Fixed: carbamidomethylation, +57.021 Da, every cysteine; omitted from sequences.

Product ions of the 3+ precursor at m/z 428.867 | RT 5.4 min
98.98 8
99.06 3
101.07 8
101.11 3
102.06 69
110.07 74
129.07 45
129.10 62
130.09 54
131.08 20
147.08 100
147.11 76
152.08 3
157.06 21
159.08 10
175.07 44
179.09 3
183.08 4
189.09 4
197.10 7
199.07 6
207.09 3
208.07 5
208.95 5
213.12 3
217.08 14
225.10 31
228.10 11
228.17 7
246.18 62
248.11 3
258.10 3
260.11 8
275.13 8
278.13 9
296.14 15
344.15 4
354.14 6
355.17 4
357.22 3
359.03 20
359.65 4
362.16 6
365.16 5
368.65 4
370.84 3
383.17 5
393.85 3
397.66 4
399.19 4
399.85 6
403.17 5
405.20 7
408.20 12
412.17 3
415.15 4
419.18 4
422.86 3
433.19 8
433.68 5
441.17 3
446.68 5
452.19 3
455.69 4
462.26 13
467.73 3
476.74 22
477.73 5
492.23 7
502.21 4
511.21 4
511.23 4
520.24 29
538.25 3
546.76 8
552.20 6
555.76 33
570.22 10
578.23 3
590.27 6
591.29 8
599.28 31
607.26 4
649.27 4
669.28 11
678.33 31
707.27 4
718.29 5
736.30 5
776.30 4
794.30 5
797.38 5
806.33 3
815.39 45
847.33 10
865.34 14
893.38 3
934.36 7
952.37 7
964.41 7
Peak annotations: 147.11 is y1 +K; 246.18 is y2 +V; 462.26 is y4 +SE; 591.29 is y5 +E; 678.33 is y6 +S; 815.39 is y7 +H; 408.20 is y7²⁺; 520.24 is y9²⁺ +SH; 555.76 is y10²⁺ +A; 370.84 is y10³⁺; 599.28 is y11²⁺ +S; 399.85 is y11³⁺; 175.07 is b2 +SS; 607.26 is b6; 412.17 is b8²⁺ +SE; 455.69 is b9²⁺ +S; 129.10 is y1-H2O; 130.09 is y1-NH3; 228.17 is y2-H2O; 357.22 is y3-H2O; 797.38 is y7-H2O; 399.19 is y7-H2O²⁺; 546.76 is y10-H2O²⁺; 590.27 is y11-H2O²⁺; 157.06 is b2-H2O; 228.10 is b3-H2O; 452.19 is b5-H2O; 403.17 is b8-H2O²⁺; 446.68 is b9-H2O²⁺; 147.08 is a2; 422.86 is precursor-H2O³⁺; 131.08 is int(SA-CO); 159.08 is int(SA); 189.09 is int(SE-CO); 197.10 is int(SH-CO); 199.07 is int(SE-H2O); 207.09 is int(SH-H2O); 217.08 is int(SE); 225.10 is int(SH); 275.13 is int(HH); 278.13 is int(ASH-H2O); 296.14 is int(ASH); 344.15 is int(SHH-H2O); 354.14 is int(HSE); 362.16 is int(SHH); 383.17 is int(SASH); 433.19 is int(ASHH); 441.17 is int(HSES); 101.11 is immonium K; 102.06 is immonium E; 110.07 is immonium H
Rank 1: SSASHHSESEVK
Probability: 0.99
Runners-up: nothing close
Elemental formula: C51H81N17O22
Share of listed intensity explained: 76%
Bond coverage: 10 of 11
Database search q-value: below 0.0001
Residues the ladder does not order: S4-H5

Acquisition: The protein sample was treated with trypsin for digestion. Note that fragmentation was by HCD.